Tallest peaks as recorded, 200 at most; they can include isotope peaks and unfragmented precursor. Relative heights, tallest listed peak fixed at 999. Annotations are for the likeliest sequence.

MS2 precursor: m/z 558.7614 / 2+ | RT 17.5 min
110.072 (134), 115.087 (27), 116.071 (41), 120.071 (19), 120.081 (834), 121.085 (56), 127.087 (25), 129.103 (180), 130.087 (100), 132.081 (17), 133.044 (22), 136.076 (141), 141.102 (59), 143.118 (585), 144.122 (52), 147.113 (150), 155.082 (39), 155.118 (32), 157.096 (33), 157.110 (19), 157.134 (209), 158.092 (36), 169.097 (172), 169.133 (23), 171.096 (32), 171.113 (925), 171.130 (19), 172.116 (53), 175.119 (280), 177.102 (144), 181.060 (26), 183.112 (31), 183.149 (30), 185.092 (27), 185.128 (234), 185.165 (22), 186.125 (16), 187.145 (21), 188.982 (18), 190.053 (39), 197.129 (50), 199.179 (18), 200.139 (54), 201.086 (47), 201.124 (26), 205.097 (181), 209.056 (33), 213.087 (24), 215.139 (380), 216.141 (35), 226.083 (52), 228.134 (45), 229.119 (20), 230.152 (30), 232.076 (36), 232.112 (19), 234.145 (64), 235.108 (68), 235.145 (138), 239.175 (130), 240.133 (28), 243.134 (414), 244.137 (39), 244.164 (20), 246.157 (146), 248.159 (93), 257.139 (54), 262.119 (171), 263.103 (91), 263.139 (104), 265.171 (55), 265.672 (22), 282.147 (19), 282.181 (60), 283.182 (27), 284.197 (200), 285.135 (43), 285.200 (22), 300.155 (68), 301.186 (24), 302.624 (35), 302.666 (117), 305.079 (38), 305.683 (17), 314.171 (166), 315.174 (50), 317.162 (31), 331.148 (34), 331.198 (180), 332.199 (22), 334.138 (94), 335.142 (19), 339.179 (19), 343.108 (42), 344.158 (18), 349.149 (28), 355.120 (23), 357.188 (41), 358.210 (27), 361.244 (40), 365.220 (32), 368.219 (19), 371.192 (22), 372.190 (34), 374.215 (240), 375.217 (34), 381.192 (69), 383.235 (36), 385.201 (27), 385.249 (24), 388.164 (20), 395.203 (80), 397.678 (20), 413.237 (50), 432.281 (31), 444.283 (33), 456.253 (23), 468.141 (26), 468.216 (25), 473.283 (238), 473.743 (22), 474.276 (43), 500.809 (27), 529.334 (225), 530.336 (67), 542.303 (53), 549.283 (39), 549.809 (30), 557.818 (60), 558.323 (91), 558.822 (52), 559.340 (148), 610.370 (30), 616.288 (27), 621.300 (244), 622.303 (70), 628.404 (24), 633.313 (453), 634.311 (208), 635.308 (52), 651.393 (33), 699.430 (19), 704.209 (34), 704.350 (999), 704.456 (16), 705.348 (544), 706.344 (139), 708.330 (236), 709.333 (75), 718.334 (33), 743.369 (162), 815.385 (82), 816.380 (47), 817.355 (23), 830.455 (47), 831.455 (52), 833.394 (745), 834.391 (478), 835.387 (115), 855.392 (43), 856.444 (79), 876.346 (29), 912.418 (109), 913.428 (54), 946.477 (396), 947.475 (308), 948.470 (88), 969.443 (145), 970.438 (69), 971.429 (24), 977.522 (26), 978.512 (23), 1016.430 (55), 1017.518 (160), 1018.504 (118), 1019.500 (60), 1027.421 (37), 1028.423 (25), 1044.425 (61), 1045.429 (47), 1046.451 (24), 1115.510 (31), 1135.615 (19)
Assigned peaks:
- imm(F), 120.08
- imm(F) 13C, 121.09
- imm(Y), 136.08
- y1-H2O, 157.11
- y1-NH3, 158.09
- y1, 175.12
- a2, 177.10
- b2, 205.10
- b3, 262.12
- y3, 395.20
- y5, 621.30
- y5 13C, 622.30
- y6, 708.33
- y6 13C, 709.33
- y7, 855.39
- y8, 912.42
- y8 13C, 913.43
- y9, 969.44
- y9 13C, 970.44
Potential peptides:
1. FGGFSPEGYR (confidence 99%)
Modifications: none
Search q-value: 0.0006
Protein: TLDc domain-containing protein (LOC100824011, I1IMI5)
Residues: 105-114
Precursor neutral mass: 1115.508 Da

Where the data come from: In terms of species, the sample is from Brachypodium distachyon. The sample: material: leaf; health: healthy; extract: co-immunoprecipitation eluate, in-gel trypsin digest. The digest was prepared with trypsin. MS instrument: Q Exactive HF | fragmentation: HCD.